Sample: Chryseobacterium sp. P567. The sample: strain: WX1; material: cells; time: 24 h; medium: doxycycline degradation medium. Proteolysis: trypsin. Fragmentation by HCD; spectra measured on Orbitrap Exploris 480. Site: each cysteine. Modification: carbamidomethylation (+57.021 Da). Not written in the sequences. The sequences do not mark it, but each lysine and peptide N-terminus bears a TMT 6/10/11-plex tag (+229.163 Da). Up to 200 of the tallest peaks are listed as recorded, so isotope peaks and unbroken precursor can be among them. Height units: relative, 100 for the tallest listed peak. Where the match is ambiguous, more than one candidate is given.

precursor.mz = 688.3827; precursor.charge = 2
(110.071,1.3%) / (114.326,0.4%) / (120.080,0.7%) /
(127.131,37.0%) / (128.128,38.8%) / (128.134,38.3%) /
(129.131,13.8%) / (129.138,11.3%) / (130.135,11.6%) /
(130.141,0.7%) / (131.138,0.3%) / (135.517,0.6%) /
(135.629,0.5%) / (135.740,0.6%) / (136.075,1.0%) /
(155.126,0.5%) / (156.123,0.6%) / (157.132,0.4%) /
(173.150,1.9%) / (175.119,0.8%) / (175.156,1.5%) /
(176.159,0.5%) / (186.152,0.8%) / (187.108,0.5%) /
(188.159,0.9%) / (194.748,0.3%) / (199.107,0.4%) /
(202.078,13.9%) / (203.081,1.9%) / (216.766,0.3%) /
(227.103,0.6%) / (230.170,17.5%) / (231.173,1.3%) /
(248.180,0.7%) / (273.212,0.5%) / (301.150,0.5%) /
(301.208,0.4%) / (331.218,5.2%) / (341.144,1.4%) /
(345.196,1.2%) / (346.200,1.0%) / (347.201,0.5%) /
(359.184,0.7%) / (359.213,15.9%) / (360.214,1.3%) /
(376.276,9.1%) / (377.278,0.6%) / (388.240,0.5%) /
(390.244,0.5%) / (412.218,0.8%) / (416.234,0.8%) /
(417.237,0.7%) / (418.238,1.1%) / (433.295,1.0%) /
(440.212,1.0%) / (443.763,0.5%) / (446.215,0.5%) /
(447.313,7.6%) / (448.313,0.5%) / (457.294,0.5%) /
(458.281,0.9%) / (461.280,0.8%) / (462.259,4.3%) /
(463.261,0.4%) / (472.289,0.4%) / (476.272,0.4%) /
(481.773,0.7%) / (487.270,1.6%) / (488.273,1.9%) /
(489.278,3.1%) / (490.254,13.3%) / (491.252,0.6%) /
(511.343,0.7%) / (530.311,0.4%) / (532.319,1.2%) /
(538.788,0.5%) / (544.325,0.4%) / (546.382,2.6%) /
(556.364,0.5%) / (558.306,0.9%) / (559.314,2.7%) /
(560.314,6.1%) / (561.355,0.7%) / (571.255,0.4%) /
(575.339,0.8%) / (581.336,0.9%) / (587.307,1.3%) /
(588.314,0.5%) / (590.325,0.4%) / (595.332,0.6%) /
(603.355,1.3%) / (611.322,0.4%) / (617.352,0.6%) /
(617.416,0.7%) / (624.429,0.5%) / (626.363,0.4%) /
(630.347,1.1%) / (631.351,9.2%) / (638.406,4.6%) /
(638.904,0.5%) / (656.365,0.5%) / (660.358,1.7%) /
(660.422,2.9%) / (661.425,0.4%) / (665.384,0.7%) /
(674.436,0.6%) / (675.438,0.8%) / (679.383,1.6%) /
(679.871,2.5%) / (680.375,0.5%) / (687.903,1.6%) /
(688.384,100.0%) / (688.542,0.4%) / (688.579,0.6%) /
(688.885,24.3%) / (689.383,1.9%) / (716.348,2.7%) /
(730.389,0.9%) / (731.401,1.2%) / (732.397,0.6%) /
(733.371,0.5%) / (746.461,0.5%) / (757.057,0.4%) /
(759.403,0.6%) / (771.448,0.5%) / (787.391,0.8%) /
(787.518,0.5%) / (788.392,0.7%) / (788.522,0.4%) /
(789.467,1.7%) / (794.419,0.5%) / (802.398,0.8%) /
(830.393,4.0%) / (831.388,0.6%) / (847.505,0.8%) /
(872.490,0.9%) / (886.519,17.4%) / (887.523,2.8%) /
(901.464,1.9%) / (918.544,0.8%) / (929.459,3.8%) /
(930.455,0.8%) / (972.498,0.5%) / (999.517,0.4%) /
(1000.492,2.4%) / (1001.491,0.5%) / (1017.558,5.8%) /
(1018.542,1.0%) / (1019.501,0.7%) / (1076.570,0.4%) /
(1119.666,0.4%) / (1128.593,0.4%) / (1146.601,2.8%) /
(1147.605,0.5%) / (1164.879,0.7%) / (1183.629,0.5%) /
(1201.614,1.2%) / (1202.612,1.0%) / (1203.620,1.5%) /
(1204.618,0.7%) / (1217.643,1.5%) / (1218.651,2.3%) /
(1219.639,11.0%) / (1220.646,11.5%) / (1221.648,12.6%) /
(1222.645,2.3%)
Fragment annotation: 376.276 is y1 +K; 447.313 is y2 +A; 546.382 is y3 +V; 660.422 is y4 +N; 789.467 is y5 +E; 886.519 is y6 +P; 443.763 is y6²⁺; 1017.558 is y7 +M; 359.213 is b1 +E; 490.254 is b2 +M; 587.307 is b3 +P; 716.348 is b4 +E; 830.393 is b5 +N; 929.459 is b6 +V; 1000.492 is b7 +A; 331.218 is a1; 462.259 is a2; 559.314 is a3; 802.398 is a5; 901.464 is a6; 972.498 is a7; 679.383 is p-H2O²⁺; 679.871 is p-NH3²⁺; 688.384 is p²⁺; 199.107 is internal-PE-CO; 227.103 is internal-PE; 341.144 is internal-PEN; 440.212 is internal-PENV; 230.170 is cleaved tag; 127.131 is reporter; 128.128 is reporter; 128.134 is reporter; 129.131 is reporter; 129.138 is reporter; 130.135 is reporter; 130.141 is reporter; 131.138 is reporter; 231.173 is cleaved tag isotope; 360.214 is b1 isotope; 377.278 is y1 isotope; 448.313 is y2 isotope; 463.261 is a2 isotope; 491.252 is b2 isotope; 588.314 is b3 isotope; 661.425 is y4 isotope; 680.375 is p-NH3²⁺ isotope; 688.885 is p²⁺ isotope; 689.383 is p²⁺ 2nd isotope; 887.523 is y6 isotope; 930.455 is b6 isotope; 1001.491 is b7 isotope
Best hit: EMPENVAK (90%)
Share of listed intensity explained: 73%
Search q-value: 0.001
Protein: S9 family peptidase (EU348_11230, A0A411DMX8)
Position in protein: 643-650
Order not shown by the fragments: none